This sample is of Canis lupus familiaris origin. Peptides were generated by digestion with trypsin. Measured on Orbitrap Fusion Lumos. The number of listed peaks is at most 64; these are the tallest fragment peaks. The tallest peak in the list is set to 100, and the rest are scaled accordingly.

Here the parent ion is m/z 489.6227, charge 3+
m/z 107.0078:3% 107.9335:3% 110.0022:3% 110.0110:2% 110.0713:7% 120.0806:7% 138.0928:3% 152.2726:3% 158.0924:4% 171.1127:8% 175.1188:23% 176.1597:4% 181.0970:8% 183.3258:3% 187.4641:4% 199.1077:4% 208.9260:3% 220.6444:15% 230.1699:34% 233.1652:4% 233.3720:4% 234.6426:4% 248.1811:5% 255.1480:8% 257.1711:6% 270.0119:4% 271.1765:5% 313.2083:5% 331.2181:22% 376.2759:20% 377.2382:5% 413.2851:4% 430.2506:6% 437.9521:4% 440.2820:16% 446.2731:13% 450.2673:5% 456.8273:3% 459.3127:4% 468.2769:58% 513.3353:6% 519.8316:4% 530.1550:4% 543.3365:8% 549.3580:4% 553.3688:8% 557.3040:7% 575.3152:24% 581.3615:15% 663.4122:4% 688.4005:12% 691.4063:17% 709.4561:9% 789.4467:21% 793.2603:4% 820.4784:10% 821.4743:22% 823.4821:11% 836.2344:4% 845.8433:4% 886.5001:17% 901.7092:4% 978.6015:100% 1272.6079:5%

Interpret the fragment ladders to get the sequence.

The 3+ precursor ion, m/z 489.6227, has neutral mass 1465.846 Da.

y series (read from the C-terminus; start 19.018, water plus a proton):
y1 175.1188: +156.1010 = R
y? 446.2731: +271.1543 = a gap, left open
y? 575.3152: +129.0421 = E
y? 688.4005: +113.0853 = L/I
y? 789.4467: +101.0462 = T
y? 886.5001: +97.0534 = P
Delta (MH+ - last y): 580.35 = a gap, left open

b ladder (N-terminus first), start = proton (1.007):
b1 331.2181: +330.2108 = T with the terminal +229.16
b2 468.2769: +137.0588 = H
b3 581.3615: +113.0846 = L/I

Together the steps give (tmt)-THLPTLE{271.1543}R, with each open stretch written as its mass. L = Leu or Ile.

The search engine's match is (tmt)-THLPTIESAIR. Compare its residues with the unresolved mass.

271.1543 Da is SAI, whose residues add up to 271.153.
Total: 1465.846 Da calculated, 1465.846 Da from the precursor.

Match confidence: firm
Fragment matches: 110.07 (H immonium) | 158.09 (y1-NH3) | 175.12 (y1) | 230.17 (tag ion) | 234.64 (b2++) | 271.18 (y2-NH3) | 331.22 (b1) | 440.28 (a2) | 446.27 (y4) | 450.27 (b2-H2O) | 468.28 (b2) | 553.37 (a3) | 557.30 (y5-H2O) | 575.32 (y5) | 581.36 (b3) | 688.40 (y6) | 789.45 (y7) | 886.50 (y8)